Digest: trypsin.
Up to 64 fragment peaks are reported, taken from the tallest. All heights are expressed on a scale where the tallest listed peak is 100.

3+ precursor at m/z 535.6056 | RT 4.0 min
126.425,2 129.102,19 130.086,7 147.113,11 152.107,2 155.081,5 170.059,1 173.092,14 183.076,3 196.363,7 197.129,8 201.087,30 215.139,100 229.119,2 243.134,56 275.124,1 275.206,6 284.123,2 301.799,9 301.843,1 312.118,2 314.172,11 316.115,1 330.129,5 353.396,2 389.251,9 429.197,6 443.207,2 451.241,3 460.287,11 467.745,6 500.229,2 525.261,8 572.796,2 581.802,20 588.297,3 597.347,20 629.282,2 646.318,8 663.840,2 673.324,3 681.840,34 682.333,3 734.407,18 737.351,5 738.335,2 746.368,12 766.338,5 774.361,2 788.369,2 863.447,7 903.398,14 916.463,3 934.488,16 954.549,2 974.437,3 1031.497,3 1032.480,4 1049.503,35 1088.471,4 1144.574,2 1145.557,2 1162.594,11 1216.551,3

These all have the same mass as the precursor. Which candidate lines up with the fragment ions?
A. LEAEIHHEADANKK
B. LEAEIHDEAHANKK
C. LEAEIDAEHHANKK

Best fit: C

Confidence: near certain
Peak labels: [(147.113, "y1"), (275.206, "y2"), (389.251, "y3"), (460.287, "y4"), (597.347, "y5"), (734.407, "y6"), (863.447, "y7"), (934.488, "y8"), (467.745, "y8^2"), (1049.503, "y9"), (525.261, "y9^2"), (1162.594, "y10"), (581.802, "y10^2"), (646.318, "y11^2"), (681.840, "y12^2"), (746.368, "y13^2"), (243.134, "b2"), (314.172, "b3"), (443.207, "b4"), (1216.551, "b11"), (129.102, "y1-18"), (130.086, "y1-17"), (916.463, "y8-18"), (1031.497, "y9-18"), (1032.480, "y9-17"), (1144.574, "y10-18"), (1145.557, "y10-17"), (572.796, "y10-18^2"), (673.324, "y12-17^2"), (737.351, "y13-18^2"), (215.139, "a2"), (173.092, "internal EA-28"), (183.076, "internal EA-18"), (201.087, "internal EA"), (229.119, "internal ID"), (275.124, "internal HH"), (312.118, "internal EAE-18"), (316.115, "internal DAE"), (330.129, "internal EAE"), (429.197, "internal AEID"), (451.241, "internal HANK")]